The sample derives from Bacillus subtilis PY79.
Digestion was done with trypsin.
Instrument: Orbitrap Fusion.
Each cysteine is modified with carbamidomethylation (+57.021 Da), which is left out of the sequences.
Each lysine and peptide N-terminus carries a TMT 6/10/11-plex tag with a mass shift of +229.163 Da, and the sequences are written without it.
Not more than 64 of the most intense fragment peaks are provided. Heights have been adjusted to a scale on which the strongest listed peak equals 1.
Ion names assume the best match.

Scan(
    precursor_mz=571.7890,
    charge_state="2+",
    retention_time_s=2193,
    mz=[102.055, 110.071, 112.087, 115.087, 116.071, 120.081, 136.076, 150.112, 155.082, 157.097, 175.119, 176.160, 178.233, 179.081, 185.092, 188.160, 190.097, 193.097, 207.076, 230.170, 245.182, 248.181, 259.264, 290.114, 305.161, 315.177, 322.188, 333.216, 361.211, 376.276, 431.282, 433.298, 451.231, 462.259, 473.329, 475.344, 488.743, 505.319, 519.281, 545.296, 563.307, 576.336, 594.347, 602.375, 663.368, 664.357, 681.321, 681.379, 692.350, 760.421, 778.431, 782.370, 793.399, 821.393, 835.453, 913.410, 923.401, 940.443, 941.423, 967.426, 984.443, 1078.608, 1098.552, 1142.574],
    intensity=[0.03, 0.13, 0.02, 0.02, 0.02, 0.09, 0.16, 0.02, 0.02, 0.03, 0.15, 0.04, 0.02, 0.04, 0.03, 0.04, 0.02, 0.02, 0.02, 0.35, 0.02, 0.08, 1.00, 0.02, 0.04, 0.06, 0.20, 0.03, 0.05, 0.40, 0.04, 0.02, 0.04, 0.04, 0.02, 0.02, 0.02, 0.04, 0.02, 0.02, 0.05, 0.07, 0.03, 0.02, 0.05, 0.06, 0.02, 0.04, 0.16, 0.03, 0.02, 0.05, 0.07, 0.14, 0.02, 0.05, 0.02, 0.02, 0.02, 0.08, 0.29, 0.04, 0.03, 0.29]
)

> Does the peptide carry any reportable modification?
None.

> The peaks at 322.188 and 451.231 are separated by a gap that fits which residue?
For a gap of 129.043, the match is glutamate (E), with residue mass 129.043.

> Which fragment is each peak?
  230.170 whole tag
  1142.574 precursor+
  322.188 y2+
  692.350 b4+
  175.119 y1+
  821.393 b5+
  120.081 imm. F
  793.399 a5+
  664.357 a4+
  782.370 y6+
  361.211 b1+
  563.307 b3+
  305.161 y2-NH3+
  451.231 y3+
  462.259 b2+
  333.216 a1+
  102.055 imm. E
  545.296 b3-H2O+
  112.087 imm. R-NH3
  681.321 y5+

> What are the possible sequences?
MTTEEFR
Confidence: 99%
Also possible: none in contention